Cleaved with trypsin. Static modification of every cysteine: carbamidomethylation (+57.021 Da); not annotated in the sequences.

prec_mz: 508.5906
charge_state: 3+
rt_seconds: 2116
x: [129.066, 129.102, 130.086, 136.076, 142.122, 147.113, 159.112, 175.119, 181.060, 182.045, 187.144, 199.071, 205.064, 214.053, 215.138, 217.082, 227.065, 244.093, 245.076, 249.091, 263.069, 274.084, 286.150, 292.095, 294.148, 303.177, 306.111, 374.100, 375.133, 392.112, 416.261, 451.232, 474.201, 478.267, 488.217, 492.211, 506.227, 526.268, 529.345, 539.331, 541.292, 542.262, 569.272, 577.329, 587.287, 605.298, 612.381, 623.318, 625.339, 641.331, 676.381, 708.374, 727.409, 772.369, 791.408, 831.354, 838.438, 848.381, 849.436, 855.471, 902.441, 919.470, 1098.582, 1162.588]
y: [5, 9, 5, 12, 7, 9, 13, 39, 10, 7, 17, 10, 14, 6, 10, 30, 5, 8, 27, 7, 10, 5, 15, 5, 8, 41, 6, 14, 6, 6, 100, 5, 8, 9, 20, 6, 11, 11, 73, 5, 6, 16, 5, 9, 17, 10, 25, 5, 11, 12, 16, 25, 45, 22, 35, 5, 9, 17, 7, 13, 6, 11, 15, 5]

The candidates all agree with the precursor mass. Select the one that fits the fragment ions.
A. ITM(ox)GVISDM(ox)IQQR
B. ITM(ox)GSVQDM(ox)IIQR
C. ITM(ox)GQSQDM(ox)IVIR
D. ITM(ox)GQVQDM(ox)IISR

Candidate B: ITM(ox)GSVQDM(ox)IIQR.

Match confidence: 99%
Labelled peaks:
y1	175.119
a2	187.144
internal-M(ox)G	205.064
b2	215.138
internal-QD	244.093
internal-TM(ox)	249.091
internal-DM(ox)	263.069
internal-M(ox)GS-H2O	274.084
y2-NH3	286.150
internal-M(ox)GS	292.095
y2	303.177
internal-TM(ox)G	306.111
y3	416.261
y7-H2O²⁺	451.232
b5-H2O	488.217
b5	506.227
y4	529.345
b6-H2O	587.287
b6	605.298
y5-CH4SO	612.381
y5	676.381
y6-CH4SO	727.409
y6	791.408
b8-NH3	831.354
b8	848.381
y7-CH4SO	855.471
y7-NH3	902.441
y7	919.470
y10-CH4SO	1098.582
y10	1162.588